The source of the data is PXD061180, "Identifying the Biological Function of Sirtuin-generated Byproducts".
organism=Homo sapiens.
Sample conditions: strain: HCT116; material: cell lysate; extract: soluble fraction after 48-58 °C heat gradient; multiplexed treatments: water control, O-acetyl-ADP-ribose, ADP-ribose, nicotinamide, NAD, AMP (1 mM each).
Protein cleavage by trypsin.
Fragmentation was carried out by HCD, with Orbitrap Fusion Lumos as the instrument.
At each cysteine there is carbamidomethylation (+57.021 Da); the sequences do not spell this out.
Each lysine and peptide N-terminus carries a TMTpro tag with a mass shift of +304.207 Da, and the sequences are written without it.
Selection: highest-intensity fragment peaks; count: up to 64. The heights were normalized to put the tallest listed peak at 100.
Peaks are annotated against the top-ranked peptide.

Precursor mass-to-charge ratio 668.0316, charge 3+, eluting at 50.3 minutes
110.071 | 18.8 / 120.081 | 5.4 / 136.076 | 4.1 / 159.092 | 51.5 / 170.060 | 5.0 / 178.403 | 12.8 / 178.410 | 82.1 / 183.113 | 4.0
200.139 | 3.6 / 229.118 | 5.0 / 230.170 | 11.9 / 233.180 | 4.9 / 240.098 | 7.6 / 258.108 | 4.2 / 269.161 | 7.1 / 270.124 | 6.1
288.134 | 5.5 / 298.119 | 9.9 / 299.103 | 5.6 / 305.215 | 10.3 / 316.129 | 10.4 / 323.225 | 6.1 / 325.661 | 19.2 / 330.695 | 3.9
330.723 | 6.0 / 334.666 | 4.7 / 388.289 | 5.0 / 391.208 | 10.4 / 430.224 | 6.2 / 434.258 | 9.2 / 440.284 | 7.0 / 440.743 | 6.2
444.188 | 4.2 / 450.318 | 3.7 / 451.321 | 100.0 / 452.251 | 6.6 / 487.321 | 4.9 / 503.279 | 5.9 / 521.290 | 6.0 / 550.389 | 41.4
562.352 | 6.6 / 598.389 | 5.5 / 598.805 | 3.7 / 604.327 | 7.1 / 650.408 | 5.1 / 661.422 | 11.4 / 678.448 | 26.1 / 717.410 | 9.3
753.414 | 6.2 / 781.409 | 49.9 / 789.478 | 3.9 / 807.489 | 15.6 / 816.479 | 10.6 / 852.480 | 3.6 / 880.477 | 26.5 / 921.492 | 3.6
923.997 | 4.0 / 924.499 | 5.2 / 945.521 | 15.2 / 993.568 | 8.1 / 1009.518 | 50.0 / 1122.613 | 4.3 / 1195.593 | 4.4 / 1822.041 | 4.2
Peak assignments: {"451.321": "y1", "550.389": "y2", "678.448": "y3", "807.489": "y4", "993.568": "y5", "1122.613": "y6", "434.258": "b1", "521.290": "b2", "781.409": "b4", "880.477": "b5", "1009.518": "b6", "1195.593": "b7", "661.422": "y3-NH3", "789.478": "y4-H2O", "503.279": "b2-H2O", "604.327": "b3-CH4SO", "717.410": "b4-CH4SO", "816.479": "b5-CH4SO", "945.521": "b6-CH4SO", "753.414": "a4", "852.480": "a5", "229.118": "internal VE", "240.098": "internal EQ-H2O", "258.108": "internal EQ", "288.134": "internal EW-CO", "298.119": "internal EW-H2O", "316.129": "internal EW", "444.188": "internal WEQ", "159.092": "imm W", "305.215": "whole tag"}
Interpretation: ESM(+15.99)LVEWEQVK (99%)
Elemental formula: C77[13C]14H146N16[15N]4O27S
Bond coverage: 9 of 10
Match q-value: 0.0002
Protein match: Nuclear pore complex protein Nup93 (NUP93, Q8N1F7)
Residues: 131-141
Precursor neutral mass: 2001.073 Da
Order not fixed by the main ion series: M3-L4